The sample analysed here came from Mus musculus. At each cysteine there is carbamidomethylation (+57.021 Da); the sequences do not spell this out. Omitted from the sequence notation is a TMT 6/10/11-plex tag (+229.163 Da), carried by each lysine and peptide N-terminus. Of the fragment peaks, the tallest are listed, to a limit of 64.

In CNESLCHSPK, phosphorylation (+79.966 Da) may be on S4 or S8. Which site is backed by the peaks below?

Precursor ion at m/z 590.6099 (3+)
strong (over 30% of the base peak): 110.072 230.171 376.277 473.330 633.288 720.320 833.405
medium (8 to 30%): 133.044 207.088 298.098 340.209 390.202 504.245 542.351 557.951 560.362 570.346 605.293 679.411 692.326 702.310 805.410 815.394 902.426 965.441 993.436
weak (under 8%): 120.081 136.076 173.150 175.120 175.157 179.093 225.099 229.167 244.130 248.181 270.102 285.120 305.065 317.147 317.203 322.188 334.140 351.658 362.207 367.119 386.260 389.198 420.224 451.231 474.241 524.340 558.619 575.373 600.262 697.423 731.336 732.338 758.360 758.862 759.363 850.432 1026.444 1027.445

Looking at b4 at 720.320, b5 at 833.405 and b6 at 993.436, the match is with S8, not with S4. The site turns out to be S8: CNESLCHS(+79.97)PK.

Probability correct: 99%
Identified fragments:
376.277  y1 +K
473.330  y2 +P
389.198  y4 2+ +HS(+79.97)
390.202  b1 +C
504.245  b2 +N
633.288  b3 +E
720.320  b4 +S
833.405  b5 +L
993.436  b6 +C
542.351  y3-H3PO4
679.411  y4-H3PO4
340.209  y4-H3PO4 2+
420.224  y5-H3PO4 2+
702.310  b4-H2O
815.394  b5-H2O
600.262  b8-H3PO4 2+
362.207  a1
605.293  a3
692.326  a4
805.410  a5
965.441  a6
557.951  precursor-H3PO4 3+
270.102  CH-CO internal
298.098  CH internal
305.065  HS(+79.97) internal
110.072  imm. H
133.044  imm. C(cam)
230.171  intact tag